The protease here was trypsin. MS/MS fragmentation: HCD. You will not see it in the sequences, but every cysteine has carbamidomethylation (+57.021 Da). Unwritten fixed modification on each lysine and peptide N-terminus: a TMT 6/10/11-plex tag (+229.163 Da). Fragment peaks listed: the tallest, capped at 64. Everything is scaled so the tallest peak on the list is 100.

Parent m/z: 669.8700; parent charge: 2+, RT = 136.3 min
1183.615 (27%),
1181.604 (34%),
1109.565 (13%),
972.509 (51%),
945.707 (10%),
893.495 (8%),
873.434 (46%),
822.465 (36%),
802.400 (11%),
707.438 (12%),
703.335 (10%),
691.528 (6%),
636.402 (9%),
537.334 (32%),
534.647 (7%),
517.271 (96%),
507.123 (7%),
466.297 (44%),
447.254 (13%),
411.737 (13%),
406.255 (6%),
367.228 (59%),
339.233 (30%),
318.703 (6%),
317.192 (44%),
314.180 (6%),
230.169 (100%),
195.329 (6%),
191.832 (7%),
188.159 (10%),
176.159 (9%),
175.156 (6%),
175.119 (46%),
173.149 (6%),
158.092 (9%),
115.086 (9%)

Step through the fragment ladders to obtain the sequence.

Precursor (2+) at m/z 669.8700: neutral mass 1337.725 Da.

The y ladder begins at 19.018 (water plus a proton) and is read from the C-terminus:
y1 175.119: +156.101 = R
y3 317.192: +142.073 = a gap consistent with A + A
y5 517.271: +200.079 = possibly A + E
y(n) 703.335: +186.064 = possibly W, or A + D, or E + G
y(n) 802.400: +99.065 = V
y(n) 873.434: +71.034 = A
y(n) 972.509: +99.075 = V
MH+ - last y ion: 366.22 = H with the terminal +229.16

b ions: N-terminus first, starting mass one proton (1.007):
b1 367.228: +366.221 = H with the terminal +229.16
b2 466.297: +99.069 = V
b3 537.334: +71.037 = A
b4 636.402: +99.068 = V
b5 707.438: +71.036 = A
b6 822.465: +115.027 = D
b7 893.495: +71.030 = A

b 893.495 plus y 317.192 differs from the neutral mass plus two protons by 129.05 = E

Reading, N- to C-terminus: HVAVADAE[gap 142.073]R (unresolved stretches are given as masses).

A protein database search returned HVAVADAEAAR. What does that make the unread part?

AA weighs 142.074, for the gap of 142.073.
The whole peptide comes to 1337.725 Da, against 1337.725 measured.

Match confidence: very strong, 99%
Matched peaks: 158.092 (y1-NH3); 175.119 (y1); 230.169 (tag ion); 317.192 (y3); 339.233 (a1); 367.228 (b1); 411.737 (b6²⁺); 447.254 (b7²⁺); 466.297 (b2); 517.271 (y5); 537.334 (b3); 636.402 (b4); 703.335 (y7); 707.438 (b5); 802.400 (y8); 822.465 (b6); 873.434 (y9); 893.495 (b7); 972.509 (y10)